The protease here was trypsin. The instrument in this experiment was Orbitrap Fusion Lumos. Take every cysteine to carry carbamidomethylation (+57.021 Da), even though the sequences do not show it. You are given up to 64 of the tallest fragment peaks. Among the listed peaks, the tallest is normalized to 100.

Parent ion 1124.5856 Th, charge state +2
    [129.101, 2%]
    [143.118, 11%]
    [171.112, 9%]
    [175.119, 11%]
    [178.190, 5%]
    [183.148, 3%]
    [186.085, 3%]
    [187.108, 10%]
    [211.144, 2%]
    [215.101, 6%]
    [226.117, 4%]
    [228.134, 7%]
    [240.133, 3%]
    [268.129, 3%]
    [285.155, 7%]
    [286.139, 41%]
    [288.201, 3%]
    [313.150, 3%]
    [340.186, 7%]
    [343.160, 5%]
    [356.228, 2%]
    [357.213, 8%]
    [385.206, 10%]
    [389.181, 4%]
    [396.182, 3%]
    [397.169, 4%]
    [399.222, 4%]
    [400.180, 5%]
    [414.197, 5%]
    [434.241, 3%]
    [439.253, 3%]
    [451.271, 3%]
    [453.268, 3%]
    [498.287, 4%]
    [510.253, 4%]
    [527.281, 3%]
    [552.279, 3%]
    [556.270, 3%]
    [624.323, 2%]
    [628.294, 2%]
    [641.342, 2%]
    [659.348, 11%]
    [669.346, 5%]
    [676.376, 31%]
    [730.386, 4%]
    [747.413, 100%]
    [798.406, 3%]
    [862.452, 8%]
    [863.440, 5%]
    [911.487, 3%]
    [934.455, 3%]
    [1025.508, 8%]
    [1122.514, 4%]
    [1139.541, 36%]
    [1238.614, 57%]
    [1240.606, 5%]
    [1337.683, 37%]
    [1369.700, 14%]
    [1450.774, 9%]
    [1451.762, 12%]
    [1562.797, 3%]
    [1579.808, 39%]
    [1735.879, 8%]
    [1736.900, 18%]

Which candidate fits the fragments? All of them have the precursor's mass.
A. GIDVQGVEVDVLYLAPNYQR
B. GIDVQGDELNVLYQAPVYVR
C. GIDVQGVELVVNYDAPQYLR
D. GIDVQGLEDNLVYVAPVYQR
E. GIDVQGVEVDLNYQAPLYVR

The answer is GIDVQGVELVVNYDAPQYLR, option C. b and y ion matches: 9 for A, 5 for B, 19 for C, 5 for D and 9 for E.

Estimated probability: 99%
Peak labels:
747.413	y6
1238.614	y10
286.139	b3
1579.808	y13
1337.683	y11
1139.541	y9
676.376	y5
1369.700	b13-NH3
175.119	y1
143.118	a2
659.348	y5-NH3
187.108	internal DV-CO
385.206	b4
171.112	b2
1450.774	y12
1025.508	y8
357.213	a4
1735.879	y15
862.452	y7
285.155	internal VQG
228.134	internal VQ
215.101	internal DV
343.160	internal DVQ
400.180	internal DVQG
414.197	internal QGVE
669.346	b7
399.222	internal GVEL
1122.514	y9-NH3
389.181	internal PQY
226.117	internal PQ
730.386	y6-NH3
288.201	y2
451.271	y3
186.085	internal QG
798.406	b8
268.129	b3-H2O
552.279	b6-H2O
1562.797	y13-NH3
911.487	b9
434.241	y3-NH3